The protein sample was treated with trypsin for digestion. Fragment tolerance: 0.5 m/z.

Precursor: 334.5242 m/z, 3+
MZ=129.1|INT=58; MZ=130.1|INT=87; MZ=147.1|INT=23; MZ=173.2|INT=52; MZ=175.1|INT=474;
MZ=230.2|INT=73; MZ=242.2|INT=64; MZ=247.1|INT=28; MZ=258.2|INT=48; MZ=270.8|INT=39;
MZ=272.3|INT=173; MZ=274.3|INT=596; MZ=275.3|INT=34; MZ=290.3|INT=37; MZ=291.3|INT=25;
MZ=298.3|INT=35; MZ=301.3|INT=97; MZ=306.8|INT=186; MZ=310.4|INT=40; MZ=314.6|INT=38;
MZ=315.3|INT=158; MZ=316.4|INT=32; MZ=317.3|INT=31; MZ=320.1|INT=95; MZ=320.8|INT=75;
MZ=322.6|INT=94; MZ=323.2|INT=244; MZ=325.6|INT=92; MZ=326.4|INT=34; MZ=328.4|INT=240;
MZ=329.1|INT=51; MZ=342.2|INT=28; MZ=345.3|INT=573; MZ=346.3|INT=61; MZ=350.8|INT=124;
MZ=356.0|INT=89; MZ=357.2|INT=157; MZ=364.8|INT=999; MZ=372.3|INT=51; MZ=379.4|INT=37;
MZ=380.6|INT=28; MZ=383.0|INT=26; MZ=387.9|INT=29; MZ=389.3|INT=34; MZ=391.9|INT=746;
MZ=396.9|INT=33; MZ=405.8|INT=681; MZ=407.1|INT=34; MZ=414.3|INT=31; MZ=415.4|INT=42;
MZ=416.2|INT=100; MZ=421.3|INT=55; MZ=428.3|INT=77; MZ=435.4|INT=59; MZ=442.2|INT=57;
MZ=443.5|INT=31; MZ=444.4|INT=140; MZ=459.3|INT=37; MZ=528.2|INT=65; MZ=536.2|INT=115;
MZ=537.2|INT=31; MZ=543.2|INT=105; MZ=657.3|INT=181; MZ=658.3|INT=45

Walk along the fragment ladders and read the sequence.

Neutral mass 1000.551 Da (precursor m/z 334.5242, 3+).

Stepping through the y ions from the C-terminus, beginning from water plus a proton (19.018):
y1 175.1: +156.1 = R
y2 274.3: +99.2 = V
y3 345.3: +71.0 = A
y4 459.3: +114.0 = N
Step from the final y ion to the whole peptide (MH+): 542.3 = a gap (residues unknown)

Start at 1.007 (a proton) and follow the b series from the N-terminus:
b2 242.2: +241.2 = maybe K/Q + L/I; order not shown
b3 357.2: +115.0 = D
b4 543.2: +186.0 = W
b5 657.3: +114.1 = N
Whole peptide (MH+, less water) minus the last b ion: 326.2 = perhaps Y + Y

Result: [241.2]DWNAVR, incomplete where a mass is shown.

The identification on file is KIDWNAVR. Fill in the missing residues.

- KI: calculated 241.179, observed 241.2
Whole peptide: calculated 1000.545 Da, measured 1000.551.

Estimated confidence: 0.90
Fragment assignments:
y1 +R 175.1
y2 +V 274.3
y3 +A 345.3
y4 +N 459.3
y5 2+ +W 323.2
b2 +KI 242.2
b3 +D 357.2
b4 +W 543.2
b4 2+ 272.3
b5 +N 657.3
b6 2+ +A 364.8
b5 isotope 658.3